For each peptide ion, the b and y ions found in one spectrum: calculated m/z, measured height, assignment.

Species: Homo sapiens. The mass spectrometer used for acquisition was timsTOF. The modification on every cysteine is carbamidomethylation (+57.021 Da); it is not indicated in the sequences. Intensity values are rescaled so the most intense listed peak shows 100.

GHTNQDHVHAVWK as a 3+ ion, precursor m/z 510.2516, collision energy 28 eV
```text
296.135 [24%] [b3]
333.192 [39%] [y2]
395.665 [53%] [b7^2]
410.178 [69%] [b4]
432.261 [21%] [y3]
503.298 [52%] [y4]
513.729 [45%] [b9^2]
538.237 [53%] [b5]
549.247 [86%] [b10^2]
560.288 [94%] [y9^2]
598.781 [72%] [b11^2]
617.310 [94%] [y10^2]
640.357 [61%] [y5]
653.264 [69%] [b6]
667.834 [88%] [y11^2]
691.821 [56%] [b12^2]
739.425 [100%] [y6]
790.323 [49%] [b7]
876.484 [64%] [y7]
889.391 [36%] [b8]
991.511 [30%] [y8]
```

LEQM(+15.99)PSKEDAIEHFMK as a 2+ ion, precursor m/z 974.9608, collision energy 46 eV
```text
371.193 [76%] [b3]
425.222 [49%] [y3]
518.228 [60%] [b4]
562.281 [100%] [y4]
875.444 [34%] [y7]
959.450 [77%] [b8]
990.471 [15%] [y8]
1387.641 [27%] [b12]
```

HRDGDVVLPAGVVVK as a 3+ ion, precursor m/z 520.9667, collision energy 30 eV
```text
291.125 [82%] [b5^2]
335.218 [45%] [y7^2]
340.659 [72%] [b6^2]
390.193 [61%] [b7^2]
446.735 [60%] [b8^2]
501.340 [33%] [y5]
572.377 [37%] [y6]
581.243 [96%] [b5]
669.429 [87%] [y7]
680.311 [99%] [b6]
779.379 [100%] [b7]
782.513 [53%] [y8]
892.464 [40%] [b8]
```

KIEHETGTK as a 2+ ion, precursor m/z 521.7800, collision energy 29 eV
```text
406.230 [80%] [y4]
535.272 [98%] [y5]
637.330 [58%] [b5]
672.331 [76%] [y6]
801.374 [73%] [y7]
896.447 [100%] [b8]
914.458 [76%] [y8]
```

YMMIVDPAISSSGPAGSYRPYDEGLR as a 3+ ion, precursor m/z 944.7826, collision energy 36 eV
```text
295.111 [63%] [b2]
426.152 [39%] [b3]
539.236 [100%] [b4]
638.304 [29%] [b5]
740.863 [34%] [y13^2]
753.331 [46%] [b6]
812.889 [31%] [y15^2]
899.921 [47%] [y17^2]
1034.505 [15%] [b9]
1040.508 [63%] [y20^2]
1040.995 [38%] [b20^2]
1098.022 [49%] [y21^2]
1147.556 [68%] [y22^2]
1204.098 [5%] [y23^2]
1269.618 [39%] [y24^2]
```

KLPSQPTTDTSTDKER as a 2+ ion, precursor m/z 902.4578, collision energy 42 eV
```text
242.186 [92%] [b2]
426.271 [95%] [b4]
432.257 [100%] [y3]
547.283 [15%] [y4]
554.330 [33%] [b5]
648.331 [60%] [y5]
735.363 [94%] [y6]
836.411 [48%] [y7]
951.438 [56%] [y8]
968.505 [31%] [b9]
1052.485 [51%] [y9]
1153.533 [66%] [y10]
1250.586 [99%] [y11]
```

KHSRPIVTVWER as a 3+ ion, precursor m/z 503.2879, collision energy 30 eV
```text
409.753 [31%] [b7^2]
490.241 [31%] [y3]
509.294 [7%] [b4]
578.335 [20%] [y9^2]
589.309 [15%] [y4]
602.851 [22%] [b10^2]
606.347 [6%] [b5]
621.851 [66%] [y10^2]
690.357 [19%] [y5]
690.381 [100%] [y11^2]
789.425 [8%] [y6]
818.500 [15%] [b7]
902.509 [8%] [y7]
919.547 [16%] [b8]
999.562 [10%] [y8]
```

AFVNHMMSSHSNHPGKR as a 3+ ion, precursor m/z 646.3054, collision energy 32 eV
```text
318.181 [10%] [b3]
510.260 [100%] [y9^2]
569.283 [40%] [b5]
594.347 [59%] [y5]
684.817 [46%] [y12^2]
740.814 [62%] [b13^2]
753.346 [89%] [y13^2]
810.368 [40%] [y14^2]
```

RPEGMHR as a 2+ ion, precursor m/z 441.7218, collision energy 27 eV
```text
383.204 [80%] [b3]
440.225 [63%] [b4]
443.218 [72%] [y3]
500.240 [100%] [y4]
571.266 [52%] [b5]
629.282 [47%] [y5]
708.325 [85%] [b6]
726.335 [22%] [y6]
```

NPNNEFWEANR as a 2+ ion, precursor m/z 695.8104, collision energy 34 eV
```text
326.146 [84%] [b3]
360.199 [86%] [y3]
440.189 [77%] [b4]
489.242 [70%] [y4]
675.321 [61%] [y5]
716.300 [38%] [b6]
822.389 [89%] [y6]
1065.475 [29%] [y8]
1179.518 [100%] [y9]
```

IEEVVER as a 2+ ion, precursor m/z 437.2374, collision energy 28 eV
```text
175.119 [42%] [y1]
372.177 [21%] [b3]
403.230 [64%] [y3]
502.298 [56%] [y4]
631.341 [100%] [y5]
760.384 [53%] [y6]
```